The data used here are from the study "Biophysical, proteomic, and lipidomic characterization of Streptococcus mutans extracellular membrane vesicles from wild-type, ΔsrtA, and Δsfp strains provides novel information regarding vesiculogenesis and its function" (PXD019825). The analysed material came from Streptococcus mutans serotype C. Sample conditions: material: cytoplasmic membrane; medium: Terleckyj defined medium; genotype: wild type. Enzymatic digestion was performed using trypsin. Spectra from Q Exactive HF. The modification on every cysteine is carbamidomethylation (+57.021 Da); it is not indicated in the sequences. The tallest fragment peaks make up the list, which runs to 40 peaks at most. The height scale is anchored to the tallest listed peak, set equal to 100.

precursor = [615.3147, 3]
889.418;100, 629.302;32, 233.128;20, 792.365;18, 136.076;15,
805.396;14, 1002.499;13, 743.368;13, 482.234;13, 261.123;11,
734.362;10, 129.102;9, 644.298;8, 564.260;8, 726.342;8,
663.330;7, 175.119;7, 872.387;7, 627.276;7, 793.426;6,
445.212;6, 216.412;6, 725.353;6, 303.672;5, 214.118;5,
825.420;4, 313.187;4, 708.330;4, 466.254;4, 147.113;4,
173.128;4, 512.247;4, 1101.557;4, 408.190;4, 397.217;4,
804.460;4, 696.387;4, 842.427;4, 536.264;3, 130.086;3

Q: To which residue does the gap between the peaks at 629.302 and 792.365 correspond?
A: Taking the difference yields 163.063, in agreement with tyrosine (Y), residue mass 163.063.

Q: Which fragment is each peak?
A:
889.42 → y7
629.30 → y5
233.13 → int PY-CO
792.37 → y6
136.08 → Imm-Y
1002.50 → y8
743.37 → b8
482.23 → y4
261.12 → int PY
644.30 → b7
726.34 → b8-NH3
175.12 → y1
872.39 → y7-NH3
627.28 → b7-NH3
445.21 → y7^2
725.35 → b8-H2O
214.12 → int VN
313.19 → int VNV
512.25 → b6-H2O
408.19 → y3-NH3
842.43 → b9

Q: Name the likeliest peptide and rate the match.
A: ASANSVNVVIPYFGYSR (prob. 99%)